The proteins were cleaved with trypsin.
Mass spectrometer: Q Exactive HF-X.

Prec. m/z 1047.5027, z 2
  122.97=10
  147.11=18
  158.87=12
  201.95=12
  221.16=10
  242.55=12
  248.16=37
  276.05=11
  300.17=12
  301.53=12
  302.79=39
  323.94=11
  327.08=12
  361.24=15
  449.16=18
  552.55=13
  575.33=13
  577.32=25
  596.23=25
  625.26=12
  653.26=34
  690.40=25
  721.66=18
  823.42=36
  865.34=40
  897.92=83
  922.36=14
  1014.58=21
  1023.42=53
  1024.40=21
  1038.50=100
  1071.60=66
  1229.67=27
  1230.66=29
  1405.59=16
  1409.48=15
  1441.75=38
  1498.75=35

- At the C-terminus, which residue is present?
  Lysine, K.

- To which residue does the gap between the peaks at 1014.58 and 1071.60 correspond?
  Delta = 57.02; match: glycine (G) (residue mass 57.02).

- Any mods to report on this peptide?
  Reportable modification: yes; methylthio (MMTS) blocking on C3.

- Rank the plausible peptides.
  1) IWC[+45.9877]FGPDGTGPNILTDITK (prob. 0.99)

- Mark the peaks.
  1038.50 p-H2O^2, 897.92 y17^2, 1071.60 y10, 865.34 b7, 1441.75 y14, 248.16 y2, 823.42 y16^2, 1498.75 y15, 653.26 b5, 1230.66 y12 isotope, 1229.67 y12, 690.40 y6, 596.23 b4, 577.32 y5, 1014.58 y9, 147.11 y1, 449.16 b3, 361.24 y3, 922.36 b8, 625.26 a5, 300.17 b2

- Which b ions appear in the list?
  b2, b3, b4, b5, b7 and b8.

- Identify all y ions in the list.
  y1, y2, y3, y5, y6, y9, y10, y12, y14, y15, y16 and y17.

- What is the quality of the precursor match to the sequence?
  The calculated value is m/z 1047.5054, and the resulting error is -2.5 ppm.